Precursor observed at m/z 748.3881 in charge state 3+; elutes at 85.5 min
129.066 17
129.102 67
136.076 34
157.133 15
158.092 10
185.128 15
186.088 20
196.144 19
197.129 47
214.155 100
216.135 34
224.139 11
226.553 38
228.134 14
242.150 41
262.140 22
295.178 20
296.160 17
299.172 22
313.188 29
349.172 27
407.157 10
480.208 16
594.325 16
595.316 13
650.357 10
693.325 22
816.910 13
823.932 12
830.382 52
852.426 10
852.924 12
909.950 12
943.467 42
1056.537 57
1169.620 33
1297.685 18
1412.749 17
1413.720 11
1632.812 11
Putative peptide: QIALNAGYDGAIIIHNVMSKD
How sure: firm
Monoisotopic mass: 2242.1416 Da | Mass error: +0.4 ppm | Matched intensity: 69% | Observed mass: 2242.142 Da | Termini: one end was not made by the enzyme | Residues whose order the peaks leave open: Q1-I2, L4-N5, G7-D9, G10-I13, N16-V17, K20-D21
Peaks accounted for:
y2	262.140
y3	349.172
y4	480.208
y6	693.325
y7	830.382
y8	943.467
y12	1297.685
y15	1632.812
y15^2+	816.910
y16^2+	852.426
b2	242.150
b3	313.188
b2-H2O	224.139
b3-H2O	295.178
b3-NH3	296.160
b6-NH3	594.325
b7-H2O	650.357
b16-H2O^2+	823.932
a2	214.155
internal AG	129.066
internal IA-CO	157.133
internal NA-CO	158.092
internal IA	185.128
internal NA	186.088
internal SK	216.135
internal LN	228.134
internal ALN	299.172
internal AGYD	407.157
immonium Y	136.076
y16^2+ M+1	852.924

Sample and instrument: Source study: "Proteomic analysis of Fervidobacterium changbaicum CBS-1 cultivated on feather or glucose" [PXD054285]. The sample material stems from Fervidobacterium changbaicum. The sample: strain: CBS-1; genome: CP026721. Cleavage enzyme: trypsin. What were the spectra measured on? Orbitrap Exploris 480.